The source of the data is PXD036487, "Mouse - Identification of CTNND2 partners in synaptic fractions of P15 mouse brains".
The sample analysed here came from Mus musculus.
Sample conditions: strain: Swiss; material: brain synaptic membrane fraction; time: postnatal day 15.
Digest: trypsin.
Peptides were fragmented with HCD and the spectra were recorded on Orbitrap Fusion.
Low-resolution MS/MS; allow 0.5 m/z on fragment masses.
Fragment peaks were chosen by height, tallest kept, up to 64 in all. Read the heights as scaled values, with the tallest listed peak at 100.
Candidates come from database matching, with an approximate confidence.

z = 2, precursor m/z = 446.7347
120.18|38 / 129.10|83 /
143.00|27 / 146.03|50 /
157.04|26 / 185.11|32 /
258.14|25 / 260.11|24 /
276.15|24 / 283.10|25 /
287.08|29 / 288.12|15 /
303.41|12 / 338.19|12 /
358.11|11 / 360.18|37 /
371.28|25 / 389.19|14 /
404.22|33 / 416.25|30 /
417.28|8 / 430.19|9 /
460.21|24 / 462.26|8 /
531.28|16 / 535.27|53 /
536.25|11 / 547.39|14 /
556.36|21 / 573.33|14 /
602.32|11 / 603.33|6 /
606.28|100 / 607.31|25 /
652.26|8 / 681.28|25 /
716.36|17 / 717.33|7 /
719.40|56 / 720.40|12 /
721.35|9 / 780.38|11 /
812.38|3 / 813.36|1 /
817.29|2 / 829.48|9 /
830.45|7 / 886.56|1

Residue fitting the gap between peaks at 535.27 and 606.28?
The match is alanine (A): gap 71.01, residue mass 71.04.

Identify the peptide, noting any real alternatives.
(ac)-MLAMKEK
Estimated probability: 99%
Lower-ranked matches: none close

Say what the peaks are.
- 606.28: y(5)
- 129.10: y(1)-H2O
- 719.40: y(6)
- 535.27: y(4)
- 146.03: a(1)
- 360.18: y(6)++
- 404.22: y(3)
- 287.08: b(2)
- 607.31: y(5) isotope
- 258.14: y(2)-H2O
- 276.15: y(2)
- 720.40: y(6) isotope
- 536.25: y(4) isotope
- 358.11: b(3)

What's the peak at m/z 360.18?
The peak at m/z 360.18 is assigned to y(6)++, which represents the last 6 residues (LAMKEK), charge 2+.